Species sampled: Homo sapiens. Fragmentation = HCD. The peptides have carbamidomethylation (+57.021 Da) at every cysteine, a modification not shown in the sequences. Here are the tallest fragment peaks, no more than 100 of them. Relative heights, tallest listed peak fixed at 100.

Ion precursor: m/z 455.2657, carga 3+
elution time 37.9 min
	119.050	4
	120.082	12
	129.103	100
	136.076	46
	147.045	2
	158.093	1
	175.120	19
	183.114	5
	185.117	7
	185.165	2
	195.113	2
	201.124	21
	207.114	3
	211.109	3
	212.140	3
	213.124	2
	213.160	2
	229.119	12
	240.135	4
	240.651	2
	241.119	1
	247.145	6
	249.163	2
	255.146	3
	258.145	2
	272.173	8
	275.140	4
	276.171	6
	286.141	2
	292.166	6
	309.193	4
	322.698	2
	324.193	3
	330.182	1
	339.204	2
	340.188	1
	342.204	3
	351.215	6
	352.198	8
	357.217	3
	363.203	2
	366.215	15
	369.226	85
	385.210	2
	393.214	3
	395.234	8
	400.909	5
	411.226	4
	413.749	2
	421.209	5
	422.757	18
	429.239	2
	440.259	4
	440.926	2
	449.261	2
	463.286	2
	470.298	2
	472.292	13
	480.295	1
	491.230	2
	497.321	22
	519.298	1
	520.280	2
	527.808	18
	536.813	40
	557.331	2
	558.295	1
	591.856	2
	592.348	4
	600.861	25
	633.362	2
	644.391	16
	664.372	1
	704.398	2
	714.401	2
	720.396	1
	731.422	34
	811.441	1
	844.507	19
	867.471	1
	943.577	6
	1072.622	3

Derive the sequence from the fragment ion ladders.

For the precursor at m/z 455.2657 in charge state 3+, the neutral mass is 1362.775 Da.

Reading the y ions from the C-terminus, with water plus a proton (19.018) as the start:
y1 175.120: +156.102 = R
y2 272.173: +97.053 = P
y3 369.226: +97.053 = P
y4 497.321: +128.095 = K
y5 644.391: +147.070 = F
y6 731.422: +87.031 = S
y7 844.507: +113.085 = L/I
y8 943.577: +99.070 = V
y9 1072.622: +129.045 = E
From the final y ion to the whole peptide (MH+): 291.16 = a mass that would fit K + Y

Starting from a proton (1.007), the b series reads from the N-terminus:
b2 292.166: +291.159 = a mass that would fit K + Y
b3 421.209: +129.043 = E
b4 520.280: +99.071 = V
b5 633.362: +113.082 = L/I
b6 720.396: +87.034 = S
b7 867.471: +147.075 = F

Putting the steps together: [291.159 Da]EVLSFKPPR. This is not a full sequence. Any L could be I.

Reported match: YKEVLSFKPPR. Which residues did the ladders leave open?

YK accounts for the 291.159 gap (calc. 291.158).
Peptide mass: 1362.766 Da (calculated).

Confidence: secure
Annotation:
175.120	y1+
272.173	y2+
369.226	y3+
185.117	y3++
497.321	y4+
249.163	y4++
644.391	y5+
322.698	y5++
731.422	y6+
366.215	y6++
844.507	y7+
422.757	y7++
943.577	y8+
472.292	y8++
1072.622	y9+
536.813	y9++
600.861	y10++
400.909	y10+++
292.166	b2+
421.209	b3+
211.109	b3++
520.280	b4+
633.362	b5+
720.396	b6+
867.471	b7+
158.093	y1-NH3+
255.146	y2-NH3+
351.215	y3-H2O+
352.198	y3-NH3+
480.295	y4-NH3+
240.651	y4-NH3++
714.401	y6-NH3+
413.749	y7-H2O++
463.286	y8-H2O++
527.808	y9-H2O++
591.856	y10-H2O++
592.348	y10-NH3++
275.140	b2-NH3+
393.214	a3+
449.261	prec-H2O+++
183.114	internal LS-H2O
185.165	internal VL-CO
195.113	internal PP
201.124	internal LS
213.160	internal VL
229.119	internal EV
240.135	internal KE-H2O
258.145	internal KE
276.171	internal FK
324.193	internal EVL-H2O
339.204	internal KEV-H2O
342.204	internal EVL
357.217	internal KEV
363.203	internal SFK
429.239	internal EVLS
470.298	internal KEVL
120.082	F immonium
136.076	Y immonium